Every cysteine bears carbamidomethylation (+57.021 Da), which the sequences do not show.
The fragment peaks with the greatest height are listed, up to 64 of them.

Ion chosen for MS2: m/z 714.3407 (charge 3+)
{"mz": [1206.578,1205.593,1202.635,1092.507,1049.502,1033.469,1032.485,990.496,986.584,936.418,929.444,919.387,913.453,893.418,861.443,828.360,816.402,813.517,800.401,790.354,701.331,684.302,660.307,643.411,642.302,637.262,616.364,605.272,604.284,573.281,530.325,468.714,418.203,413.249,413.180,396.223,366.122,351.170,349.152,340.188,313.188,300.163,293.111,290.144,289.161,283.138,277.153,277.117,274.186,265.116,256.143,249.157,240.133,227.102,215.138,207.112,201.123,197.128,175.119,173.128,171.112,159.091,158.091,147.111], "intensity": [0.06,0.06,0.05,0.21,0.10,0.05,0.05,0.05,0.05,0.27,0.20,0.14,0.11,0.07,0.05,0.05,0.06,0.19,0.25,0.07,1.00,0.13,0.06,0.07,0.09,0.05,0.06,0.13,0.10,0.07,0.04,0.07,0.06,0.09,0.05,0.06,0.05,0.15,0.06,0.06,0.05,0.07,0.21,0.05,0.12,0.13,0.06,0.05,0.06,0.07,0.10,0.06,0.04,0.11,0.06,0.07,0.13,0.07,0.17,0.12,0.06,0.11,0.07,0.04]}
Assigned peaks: 175.119 y1 +R; 289.161 y2 +N; 418.203 y3 +E; 604.284 y4 +W; 701.331 y5 +P; 351.170 y5 2+; 800.401 y6 +V; 929.444 y7 +E; 1092.507 y8 +Y; 1205.593 y9 +I; 300.163 b2 +(+43.01)-KQ; 413.249 b3 +L; 573.281 b4 +C; 660.307 b5 +S; 936.418 b7 +FE; 468.714 b7 2+; 1049.502 b8 +I; 158.091 y1-NH3; 684.302 y5-NH3; 283.138 b2-NH3; 396.223 b3-NH3; 642.302 b5-H2O; 790.354 b6-NH3; 919.387 b7-NH3; 1032.485 b8-NH3; 197.128 internal VP; 249.157 internal IY-CO; 265.116 internal YE-CO; 277.117 internal FE; 277.153 internal IY; 293.111 internal YE; 413.180 internal PWE; 159.091 W immonium
Best candidate: (+43.01)-KQLCSFEIYEVPWENR
Confidence: 0.90
Alternatives: n/a
Chemical formula: C96H141N25O29S | Calculated mass: 2140.0048 Da | Mass error: -2.1 ppm | Share of listed intensity explained: 67% | Bonds covered: 13 of 15 | Taxon: Homo sapiens | Precursor neutral mass: 2140.000 Da | Residues the ladder does not order: K1-Q2, F6-E7

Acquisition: Species: Homo sapiens. Recorded for this sample: material: saliva. Proteins were cut into peptides with trypsin. The instrument in this experiment was Q Exactive; ions were fragmented by HCD.